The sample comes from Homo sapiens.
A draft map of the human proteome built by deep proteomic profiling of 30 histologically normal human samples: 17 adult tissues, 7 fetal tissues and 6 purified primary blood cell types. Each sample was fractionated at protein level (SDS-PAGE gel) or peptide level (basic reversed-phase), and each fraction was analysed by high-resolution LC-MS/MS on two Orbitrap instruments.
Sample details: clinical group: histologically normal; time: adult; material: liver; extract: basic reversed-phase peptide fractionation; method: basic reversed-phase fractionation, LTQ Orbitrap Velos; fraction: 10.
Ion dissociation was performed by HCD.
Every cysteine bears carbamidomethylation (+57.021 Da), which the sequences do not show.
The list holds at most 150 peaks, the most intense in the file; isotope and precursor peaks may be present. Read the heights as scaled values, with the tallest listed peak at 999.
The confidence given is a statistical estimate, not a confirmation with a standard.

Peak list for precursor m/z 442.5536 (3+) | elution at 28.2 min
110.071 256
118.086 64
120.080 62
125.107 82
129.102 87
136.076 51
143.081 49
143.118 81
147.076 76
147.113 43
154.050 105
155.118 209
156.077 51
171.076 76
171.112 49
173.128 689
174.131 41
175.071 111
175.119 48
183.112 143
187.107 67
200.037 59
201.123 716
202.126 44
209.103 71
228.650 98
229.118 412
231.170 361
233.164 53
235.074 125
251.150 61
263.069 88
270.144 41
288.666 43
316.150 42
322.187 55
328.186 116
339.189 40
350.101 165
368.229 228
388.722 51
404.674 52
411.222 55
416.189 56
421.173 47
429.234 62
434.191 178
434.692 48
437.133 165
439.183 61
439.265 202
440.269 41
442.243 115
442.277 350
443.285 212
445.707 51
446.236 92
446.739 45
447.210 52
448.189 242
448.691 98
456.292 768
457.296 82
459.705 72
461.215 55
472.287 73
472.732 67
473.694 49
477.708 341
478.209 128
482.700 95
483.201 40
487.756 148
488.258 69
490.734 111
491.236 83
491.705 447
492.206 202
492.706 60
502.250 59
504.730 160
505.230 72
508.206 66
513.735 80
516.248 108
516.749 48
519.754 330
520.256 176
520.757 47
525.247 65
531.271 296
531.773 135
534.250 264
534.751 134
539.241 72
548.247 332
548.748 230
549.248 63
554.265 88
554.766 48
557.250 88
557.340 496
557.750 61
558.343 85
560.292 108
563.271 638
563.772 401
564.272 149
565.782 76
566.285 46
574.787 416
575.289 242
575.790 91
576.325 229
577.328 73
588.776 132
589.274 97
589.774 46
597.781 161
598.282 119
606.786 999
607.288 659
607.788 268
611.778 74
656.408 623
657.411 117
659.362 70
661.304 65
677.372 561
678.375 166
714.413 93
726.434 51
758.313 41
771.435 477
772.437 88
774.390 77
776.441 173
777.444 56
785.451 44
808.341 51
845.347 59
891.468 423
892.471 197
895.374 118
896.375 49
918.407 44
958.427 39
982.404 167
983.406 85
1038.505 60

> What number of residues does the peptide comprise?
12 residues.

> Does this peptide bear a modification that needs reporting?
Yes, oxidation on M4.

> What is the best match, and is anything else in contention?
LSSM[Oxidation]DVTHAHLV [0.99]

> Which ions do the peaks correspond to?
y1+ +V = 118.086 | y2+ +L = 231.170 | y3+ +H = 368.229 | y4+ +A = 439.265 | y5+ +H = 576.325 | y5++ = 288.666 | y6+ +T = 677.372 | y6++ = 339.189 | y7+ +V = 776.441 | y7++ = 388.722 | y8+ +D = 891.468 | y8++ = 446.236 | y9+ +M[Oxidation] = 1038.505 | y9++ = 519.754 | y10++ +S = 563.271 | y11++ +S = 606.786 | b2+ +LS = 201.123 | b9+ = 958.427 | b10++ +H = 548.247 | y6-H2O+ = 659.362 | y9-CH4SO++ = 487.756 | y10-CH4SO++ = 531.271 | y10-H2O++ = 554.265 | y11-CH4SO++ = 574.787 | y11-H2O++ = 597.781 | b2-H2O+ = 183.112 | b3-H2O+ = 270.144 | b10-H2O++ = 539.241 | a2+ = 173.128 | int. SS-CO = 147.076 | int. SS = 175.071 | int. HA = 209.103 | int. SM[Oxidation] = 235.074 | int. HL = 251.150 | int. M[Oxidation]D = 263.069 | int. DVT = 316.150 | int. AHL = 322.187 | int. SM[Oxidation]D = 350.101 | int. SSM[Oxidation]D = 437.133 | int. THAH = 447.210 | H immonium = 110.071 | a2+ iso1 = 174.131 | b2+ iso1 = 202.126 | y4+ iso1 = 440.269 | y8++ iso1 = 446.739 | y9-CH4SO++ iso1 = 488.258 | y9++ iso1 = 520.256 | y9++ iso2 = 520.757 | y10-CH4SO++ iso1 = 531.773 | b10++ iso1 = 548.748 | b10++ iso2 = 549.248 | y10-H2O++ iso1 = 554.766 | y10++ iso1 = 563.772 | y10++ iso2 = 564.272 | y11-CH4SO++ iso1 = 575.289 | y11-CH4SO++ iso2 = 575.790 | y5+ iso1 = 577.328 | y11-H2O++ iso1 = 598.282 | y11++ iso1 = 607.288 | y11++ iso2 = 607.788 | y6+ iso1 = 678.375 | y7+ iso1 = 777.444 | y8+ iso1 = 892.471